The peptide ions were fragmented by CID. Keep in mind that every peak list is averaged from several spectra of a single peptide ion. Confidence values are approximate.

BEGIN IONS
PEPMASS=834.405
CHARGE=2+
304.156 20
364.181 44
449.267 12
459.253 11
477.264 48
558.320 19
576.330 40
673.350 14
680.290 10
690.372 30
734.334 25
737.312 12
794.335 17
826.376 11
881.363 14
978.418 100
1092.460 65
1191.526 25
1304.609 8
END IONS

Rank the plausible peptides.
TVYLVNPSGGGGFDER (very strong, 99%)

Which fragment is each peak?
304.16 -> y2; 680.29 -> y6; 737.31 -> y7; 794.34 -> y8; 881.36 -> y9; 978.42 -> y10; 1092.46 -> y11; 1191.53 -> y12; 1304.61 -> y13; 734.33 -> y14^2+; 364.18 -> b3; 477.26 -> b4; 576.33 -> b5; 690.37 -> b6; 459.25 -> b4-18; 558.32 -> b5-18; 673.35 -> b6-17; 449.27 -> a4

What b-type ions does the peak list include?
b3, b4, b5 and b6.

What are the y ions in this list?
y2, y6, y7, y8, y9, y10, y11, y12, y13 and y14.

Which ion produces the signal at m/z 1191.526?
mz=1191.526; ion=y12; description=the last 12 residues (VNPSGGGGFDER), charge 1+